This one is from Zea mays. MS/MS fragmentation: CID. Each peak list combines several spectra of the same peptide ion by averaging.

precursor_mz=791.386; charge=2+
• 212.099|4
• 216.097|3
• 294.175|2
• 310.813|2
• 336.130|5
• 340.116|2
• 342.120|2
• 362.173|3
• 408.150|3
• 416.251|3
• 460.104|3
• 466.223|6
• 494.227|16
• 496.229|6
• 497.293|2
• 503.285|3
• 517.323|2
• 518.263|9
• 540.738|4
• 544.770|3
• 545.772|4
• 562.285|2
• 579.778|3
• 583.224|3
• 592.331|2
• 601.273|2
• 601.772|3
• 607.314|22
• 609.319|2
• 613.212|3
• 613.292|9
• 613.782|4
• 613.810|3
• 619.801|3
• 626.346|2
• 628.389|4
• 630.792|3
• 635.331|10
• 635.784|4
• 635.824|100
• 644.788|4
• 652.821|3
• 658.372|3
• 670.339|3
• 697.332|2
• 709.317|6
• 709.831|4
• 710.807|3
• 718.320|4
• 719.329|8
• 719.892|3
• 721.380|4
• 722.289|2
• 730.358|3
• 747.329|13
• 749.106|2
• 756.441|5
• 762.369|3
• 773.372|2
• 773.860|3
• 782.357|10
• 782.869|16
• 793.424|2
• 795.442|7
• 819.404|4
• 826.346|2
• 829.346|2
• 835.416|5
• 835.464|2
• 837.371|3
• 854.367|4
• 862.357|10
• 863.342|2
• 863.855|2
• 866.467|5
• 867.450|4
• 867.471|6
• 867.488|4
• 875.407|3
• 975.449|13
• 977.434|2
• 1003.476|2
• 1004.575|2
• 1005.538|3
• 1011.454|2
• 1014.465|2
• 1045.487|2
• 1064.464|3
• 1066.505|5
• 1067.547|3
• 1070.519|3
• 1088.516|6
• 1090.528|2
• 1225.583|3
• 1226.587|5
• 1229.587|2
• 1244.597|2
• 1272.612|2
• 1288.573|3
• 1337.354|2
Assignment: NELHIIDGGDHSFK
Reliability: very strong
Runners-up: none found
Modifications: none | Formula: C69H104N20O23 | Residues the ladder does not order: N1-L3, G8-D10
Peak labels:
294.175 y2 +FK
518.263 y4 +HS
747.329 y7 +GGD
862.357 y8 +D
975.449 y9 +I
1088.516 y10 +I
544.770 y10^2
1225.583 y11 +H
613.292 y11^2
494.227 b4
607.314 b5 +I
835.416 b7 +ID
601.273 b11^2
1288.573 b12 +S
644.788 b12^2
718.320 b13^2 +F
1070.519 y10-H2O
875.407 b8-NH3
466.223 b9-H2O^2
635.784 b12-H2O^2
709.317 b13-H2O^2
216.097 a2
782.357 precursor-H2O^2
782.869 precursor-NH3^2
340.116 int DHS
601.772 b11^2 iso1
613.782 y11^2 iso1